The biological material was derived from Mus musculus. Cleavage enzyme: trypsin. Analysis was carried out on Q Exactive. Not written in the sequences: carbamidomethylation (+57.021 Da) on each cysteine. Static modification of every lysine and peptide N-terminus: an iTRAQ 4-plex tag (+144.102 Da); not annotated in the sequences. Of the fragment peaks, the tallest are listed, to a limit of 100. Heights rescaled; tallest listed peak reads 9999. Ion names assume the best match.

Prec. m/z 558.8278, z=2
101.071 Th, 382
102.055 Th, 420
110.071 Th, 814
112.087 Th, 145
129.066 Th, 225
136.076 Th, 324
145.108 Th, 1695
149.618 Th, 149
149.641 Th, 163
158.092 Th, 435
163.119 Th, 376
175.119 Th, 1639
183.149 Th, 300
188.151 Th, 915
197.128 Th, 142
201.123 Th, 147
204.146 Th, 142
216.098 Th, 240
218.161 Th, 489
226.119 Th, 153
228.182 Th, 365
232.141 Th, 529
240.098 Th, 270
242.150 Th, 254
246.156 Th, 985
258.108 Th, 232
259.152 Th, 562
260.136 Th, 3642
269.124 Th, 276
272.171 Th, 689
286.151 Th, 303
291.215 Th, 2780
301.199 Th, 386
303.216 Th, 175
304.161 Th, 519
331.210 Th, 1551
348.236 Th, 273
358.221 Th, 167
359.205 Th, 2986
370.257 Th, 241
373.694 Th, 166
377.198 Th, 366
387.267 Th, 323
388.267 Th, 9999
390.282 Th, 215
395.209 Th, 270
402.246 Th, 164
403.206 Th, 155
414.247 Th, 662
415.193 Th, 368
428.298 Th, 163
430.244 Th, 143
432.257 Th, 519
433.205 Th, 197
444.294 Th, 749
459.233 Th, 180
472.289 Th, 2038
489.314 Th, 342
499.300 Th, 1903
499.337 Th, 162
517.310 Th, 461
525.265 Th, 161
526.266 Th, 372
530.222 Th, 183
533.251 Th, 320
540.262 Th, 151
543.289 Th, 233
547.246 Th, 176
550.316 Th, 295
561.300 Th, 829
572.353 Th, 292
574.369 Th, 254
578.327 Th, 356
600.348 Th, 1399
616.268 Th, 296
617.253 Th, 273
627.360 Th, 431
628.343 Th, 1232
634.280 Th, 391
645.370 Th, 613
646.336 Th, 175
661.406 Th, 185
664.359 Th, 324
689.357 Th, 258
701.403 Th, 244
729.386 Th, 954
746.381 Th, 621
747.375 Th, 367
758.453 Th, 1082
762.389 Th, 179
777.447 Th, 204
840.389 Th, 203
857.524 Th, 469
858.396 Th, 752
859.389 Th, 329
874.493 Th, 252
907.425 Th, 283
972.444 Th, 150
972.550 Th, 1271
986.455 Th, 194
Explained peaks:
291.22: y1 +K
388.27: y2 +P
517.31: y3 +E
645.37: y4 +Q
758.45: y5 +L
857.52: y6 +V
260.14: b1 +D
359.21: b2 +V
472.29: b3 +L
600.35: b4 +Q
729.39: b5 +E
370.26: y2-H2O
499.30: y3-H2O
627.36: y4-H2O
628.34: y4-NH3
232.14: a1
331.21: a2
444.29: a3
572.35: a4
550.32: precursor-NH3^2
240.10: internal QE-H2O
242.15: internal LQ
258.11: internal QE
101.07: imm. Q
102.06: imm. E
145.11: cleaved tag
Putative peptide: DVLQEPK
Certainty: 99%
Formula: C44[13C]6H85N11[15N]2O15 | Share of listed intensity explained: 59% | Bonds covered: 6 of 6 | Taxon: Mus musculus | Neutral mass: 1115.641 Da | Order taken from the database: none